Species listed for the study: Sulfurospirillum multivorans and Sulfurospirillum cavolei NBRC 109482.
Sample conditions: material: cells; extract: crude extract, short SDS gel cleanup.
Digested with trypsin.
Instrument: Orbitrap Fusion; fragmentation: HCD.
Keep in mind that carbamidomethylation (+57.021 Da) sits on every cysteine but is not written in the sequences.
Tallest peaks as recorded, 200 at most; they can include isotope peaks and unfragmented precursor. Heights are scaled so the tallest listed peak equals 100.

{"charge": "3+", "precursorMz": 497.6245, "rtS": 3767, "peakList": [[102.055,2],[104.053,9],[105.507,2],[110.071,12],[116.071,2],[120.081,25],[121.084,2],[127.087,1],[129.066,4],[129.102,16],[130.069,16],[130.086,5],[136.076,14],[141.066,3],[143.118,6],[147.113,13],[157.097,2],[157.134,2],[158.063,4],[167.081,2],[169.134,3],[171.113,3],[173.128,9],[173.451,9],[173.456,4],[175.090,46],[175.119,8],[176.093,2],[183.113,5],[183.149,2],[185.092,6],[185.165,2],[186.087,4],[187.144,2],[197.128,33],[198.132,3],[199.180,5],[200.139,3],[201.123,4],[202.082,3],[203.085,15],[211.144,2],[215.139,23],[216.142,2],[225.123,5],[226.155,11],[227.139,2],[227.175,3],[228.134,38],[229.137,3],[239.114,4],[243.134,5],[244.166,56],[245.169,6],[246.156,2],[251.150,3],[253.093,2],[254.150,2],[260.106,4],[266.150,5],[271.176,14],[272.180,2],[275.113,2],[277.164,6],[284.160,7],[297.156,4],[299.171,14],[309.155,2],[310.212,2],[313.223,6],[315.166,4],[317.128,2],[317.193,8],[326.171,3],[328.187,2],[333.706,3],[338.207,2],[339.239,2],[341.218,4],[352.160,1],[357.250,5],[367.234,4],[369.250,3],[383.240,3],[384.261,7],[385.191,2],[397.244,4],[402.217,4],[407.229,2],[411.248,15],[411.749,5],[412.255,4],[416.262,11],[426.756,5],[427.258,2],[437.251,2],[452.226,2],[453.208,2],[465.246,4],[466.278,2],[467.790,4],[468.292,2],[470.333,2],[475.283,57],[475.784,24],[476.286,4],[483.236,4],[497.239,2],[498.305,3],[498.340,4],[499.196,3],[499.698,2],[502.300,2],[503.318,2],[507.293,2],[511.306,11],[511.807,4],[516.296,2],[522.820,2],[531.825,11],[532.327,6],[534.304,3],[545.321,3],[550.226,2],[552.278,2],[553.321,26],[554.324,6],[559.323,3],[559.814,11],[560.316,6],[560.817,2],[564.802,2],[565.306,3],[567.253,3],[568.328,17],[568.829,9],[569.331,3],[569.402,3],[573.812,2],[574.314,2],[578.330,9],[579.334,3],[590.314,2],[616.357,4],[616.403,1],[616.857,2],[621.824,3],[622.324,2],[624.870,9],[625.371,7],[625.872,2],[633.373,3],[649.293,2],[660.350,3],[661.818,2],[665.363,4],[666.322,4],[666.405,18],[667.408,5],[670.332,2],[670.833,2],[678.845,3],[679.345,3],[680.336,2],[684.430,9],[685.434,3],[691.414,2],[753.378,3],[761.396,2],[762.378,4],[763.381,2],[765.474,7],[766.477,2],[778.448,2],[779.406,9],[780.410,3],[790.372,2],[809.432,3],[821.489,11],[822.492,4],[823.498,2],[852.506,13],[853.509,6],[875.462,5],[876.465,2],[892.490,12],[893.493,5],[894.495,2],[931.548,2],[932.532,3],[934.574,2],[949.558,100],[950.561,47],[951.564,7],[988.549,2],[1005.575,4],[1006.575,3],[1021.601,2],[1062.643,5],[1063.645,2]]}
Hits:
1. ELLNSLHDVLLPK (confidence 99%)
Chemical formula: C68H115N17O20
Matched intensity: 26%
Bonds covered: 11 of 12
Protein: Response regulator (SMUL_2907, A0AA86AR12)
Protein's organism: Sulfurospirillum multivorans
Order taken from the database: E1-L2
Ions assigned: 102.055 is a1+ | 110.071 is immonium H | 129.102 is y1-H2O+ | 130.086 is y1-NH3+ | 147.113 is y1+ | 215.139 is a2+ | 216.142 is a2+ 13C | 225.123 is b2-H2O+ | 226.155 is y2-H2O+ | 227.139 is y2-NH3+ | 243.134 is b2+ | 244.166 is y2+ | 245.169 is y2+ 13C | 297.156 is internal LNS-H2O | 315.166 is internal LNS | 328.187 is internal DVL | 338.207 is b3-H2O+ | 339.239 is y3-H2O+ | 341.218 is internal LLN | 352.160 is internal HDV | 357.250 is y3+ | 411.248 is y7++ | 411.749 is y7++ 13C | 452.226 is internal NSLH | 453.208 is internal SLHD | 465.246 is internal LHDV | 467.790 is y8++ | 468.292 is y8++ 13C | 470.333 is y4+ | 502.300 is y9-H2O++ | 511.306 is y9++ | 511.807 is y9++ 13C | 559.323 is y10-H2O++ | 559.814 is y10-NH3++ | 560.316 is y10-NH3++ 13C | 560.817 is y10-NH3++ 13C2 | 568.328 is y10++ | 568.829 is y10++ 13C | 569.331 is y10++ 13C2 | 569.402 is y5+ | 616.357 is y11-NH3++ | 616.857 is y11-NH3++ 13C | 624.870 is y11++ | 625.371 is y11++ 13C | 625.872 is y11++ 13C2 | 684.430 is y6+ | 685.434 is y6+ 13C | 821.489 is y7+ | 822.492 is y7+ 13C | 823.498 is y7+ 13C2 | 934.574 is y8+ | 1021.601 is y9+